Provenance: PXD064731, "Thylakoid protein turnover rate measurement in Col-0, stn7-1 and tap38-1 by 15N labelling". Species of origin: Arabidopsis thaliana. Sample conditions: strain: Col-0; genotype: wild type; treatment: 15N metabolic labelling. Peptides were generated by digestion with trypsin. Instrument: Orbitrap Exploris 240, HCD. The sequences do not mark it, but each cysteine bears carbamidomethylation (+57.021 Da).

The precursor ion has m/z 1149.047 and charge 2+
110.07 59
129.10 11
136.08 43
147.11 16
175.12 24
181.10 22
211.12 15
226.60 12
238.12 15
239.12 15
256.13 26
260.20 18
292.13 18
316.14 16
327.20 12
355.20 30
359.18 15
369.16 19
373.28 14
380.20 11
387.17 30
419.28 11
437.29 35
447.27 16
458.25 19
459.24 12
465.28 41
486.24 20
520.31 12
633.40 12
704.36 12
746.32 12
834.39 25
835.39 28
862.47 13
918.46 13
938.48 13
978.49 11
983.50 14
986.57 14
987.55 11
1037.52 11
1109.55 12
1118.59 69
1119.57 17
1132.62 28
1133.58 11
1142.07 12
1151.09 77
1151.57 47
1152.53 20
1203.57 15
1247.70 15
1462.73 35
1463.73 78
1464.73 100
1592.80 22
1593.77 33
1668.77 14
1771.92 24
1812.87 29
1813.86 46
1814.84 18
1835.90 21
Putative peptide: MPSAVGYQPTLSTEMGTLQ[+0.9840]ER (85%); other (15%)
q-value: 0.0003 | From protein: ATP synthase subunit beta, chloroplastic (atpB, P19366) | Protein positions: 292-312 | Protein's organism: Arabidopsis thaliana | Stretches of unproven order: M1-S3, G6-Q8, P9-L11, S12-E14, G16-E20
Annotation:
110.07 59 unassigned
129.10 11 unassigned
136.08 43 imm(Y)
147.11 16 unassigned
175.12 24 y1
181.10 22 unassigned
211.12 15 unassigned
226.60 12 unassigned
238.12 15 internal-PSA-H2O
239.12 15 unassigned
256.13 26 internal-PSA
260.20 18 unassigned
292.13 18 unassigned
316.14 16 b3
327.20 12 unassigned
355.20 30 internal-PSAV
359.18 15 a4
369.16 19 b4-H2O
373.28 14 unassigned
380.20 11 unassigned
387.17 30 b4
419.28 11 unassigned
437.29 35 unassigned
447.27 16 unassigned
458.25 19 a5
459.24 12 unassigned
465.28 41 unassigned
486.24 20 b5
520.31 12 unassigned
633.40 12 unassigned
704.36 12 y6
746.32 12 unassigned
834.39 25 b8
835.39 28 y7
862.47 13 unassigned
918.46 13 unassigned
938.48 13 unassigned
978.49 11 unassigned
983.50 14 unassigned
986.57 14 unassigned
987.55 11 unassigned
1037.52 11 unassigned
1109.55 12 unassigned
1118.59 69 unassigned
1119.57 17 unassigned
1132.62 28 unassigned
1133.58 11 unassigned
1142.07 12 unassigned
1151.09 77 unassigned
1151.57 47 unassigned
1152.53 20 y10
1203.57 15 unassigned
1247.70 15 unassigned
1462.73 35 unassigned
1463.73 78 y13
1464.73 100 y13 isotope
1592.80 22 unassigned
1593.77 33 unassigned
1668.77 14 unassigned
1771.92 24 unassigned
1812.87 29 unassigned
1813.86 46 unassigned
1814.84 18 unassigned
1835.90 21 unassigned